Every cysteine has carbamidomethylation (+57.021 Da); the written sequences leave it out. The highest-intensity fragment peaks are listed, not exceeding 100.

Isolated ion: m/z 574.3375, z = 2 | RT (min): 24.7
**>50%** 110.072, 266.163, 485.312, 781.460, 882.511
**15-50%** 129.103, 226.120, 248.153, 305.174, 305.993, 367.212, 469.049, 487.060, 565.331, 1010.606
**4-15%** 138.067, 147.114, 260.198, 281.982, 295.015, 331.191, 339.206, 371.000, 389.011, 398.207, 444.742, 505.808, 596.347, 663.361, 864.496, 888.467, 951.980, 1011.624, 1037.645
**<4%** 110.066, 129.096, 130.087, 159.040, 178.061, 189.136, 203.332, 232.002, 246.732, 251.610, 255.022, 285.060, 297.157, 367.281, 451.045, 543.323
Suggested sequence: HKTPAQPQLK
ID confidence: 99%
Not ruled out: nothing close
PTMs: none
Precursor error: +8.3 ppm
Cleavages seen: 6 of 9
Ions assigned: 882.511 y8+, 781.460 y7+, 266.163 b2+, 485.312 y4+, 110.072 H immonium, 129.103 y1-H2O+, 565.331 prec-H2O++, 248.153 b2-H2O+, 367.212 b3+, 226.120 internal QP, 1010.606 y9+, 505.808 y9++, 663.361 b6+, 864.496 y8-H2O+, 444.742 b8++, 398.207 internal TPAQ, 339.206 internal PQL, 260.198 y2+, 888.467 b8+, 147.114 y1+, 596.347 y5-NH3+, 297.157 internal PAQ, 130.087 y1-NH3+

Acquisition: The sample was sourced from Homo sapiens. Protease used: trypsin. Method used for fragmentation: HCD.